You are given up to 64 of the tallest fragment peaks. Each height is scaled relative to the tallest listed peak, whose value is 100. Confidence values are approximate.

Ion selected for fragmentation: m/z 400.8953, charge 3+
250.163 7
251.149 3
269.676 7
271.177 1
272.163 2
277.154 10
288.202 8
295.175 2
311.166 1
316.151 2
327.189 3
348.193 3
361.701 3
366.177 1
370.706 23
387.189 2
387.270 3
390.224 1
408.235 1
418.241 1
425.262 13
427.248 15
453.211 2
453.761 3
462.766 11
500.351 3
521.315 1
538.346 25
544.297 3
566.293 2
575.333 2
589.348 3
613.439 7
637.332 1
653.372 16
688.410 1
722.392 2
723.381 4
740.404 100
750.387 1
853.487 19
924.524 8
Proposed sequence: LYAISDLHLR [99%]
PTMs: none; Formula: C55H89N15O15; Precursor error: -1.8 ppm; Matched intensity: 88%; Backbone bonds with an ion: 8 of 9; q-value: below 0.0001; Residues the ladder does not order: L9-R10
Matched peaks: y2 = 288.202; y3 = 425.262; y4 = 538.346; y4²⁺ = 269.676; y5 = 653.372; y5²⁺ = 327.189; y6 = 740.404; y6²⁺ = 370.706; y7 = 853.487; y7²⁺ = 427.248; y8 = 924.524; y8²⁺ = 462.766; y9²⁺ = 544.297; b2 = 277.154; b3 = 348.193; y2-NH3 = 271.177; y3-NH3 = 408.235; y4-NH3 = 521.315; y6-H2O = 722.392; y6-NH3 = 723.381; y6-H2O²⁺ = 361.701; y7-H2O²⁺ = 418.241; y8-H2O²⁺ = 453.761; int(LH) = 251.149; int(ISD) = 316.151; int(DLH) = 366.177; int(AISD) = 387.189; int(SDLH) = 453.211

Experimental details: This one is from Myxococcus xanthus. Sample conditions: material: cells; treatment: biotin 100 µM and cephalexin 35 µg/ml; time: 4 h; medium: 1% CTT liquid medium; extract: streptavidin enrichment of biotinylated proteins, on-bead tryptic digest. Proteins were proteolysed with trypsin. The fragmentation method was HCD, and the measurements were made on Orbitrap Exploris 480.